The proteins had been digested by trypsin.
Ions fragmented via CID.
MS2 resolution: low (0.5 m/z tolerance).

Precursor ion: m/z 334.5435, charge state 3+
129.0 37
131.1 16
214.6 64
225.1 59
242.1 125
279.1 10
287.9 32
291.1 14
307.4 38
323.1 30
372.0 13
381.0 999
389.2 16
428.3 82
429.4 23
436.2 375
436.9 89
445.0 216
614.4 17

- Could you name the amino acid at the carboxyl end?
  Lysine (K).

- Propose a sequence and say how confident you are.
  IQFGKPLAK
Confidence: 99%

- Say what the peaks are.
  * 307.4 = y6++
* 381.0 = y7++
* 445.0 = y8++
* 242.1 = b2+
* 389.2 = b3+
* 287.9 = b5++
* 129.0 = y1-H2O+
* 225.1 = b2-NH3+
* 428.3 = y4+ or b8++
* 436.2 = y8-NH3++ or y8-H2O++

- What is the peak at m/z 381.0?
  The peak at m/z 381.0 comes from y7++, that is, the last 7 residues (FGKPLAK), charge 2+.

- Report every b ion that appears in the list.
  b2, b3 and b5.

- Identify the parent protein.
  glutaryl-CoA dehydrogenase (ETF) (A0A8W8I674), residues 321 to 329; the same sequence is also encoded elsewhere (other genes: 4).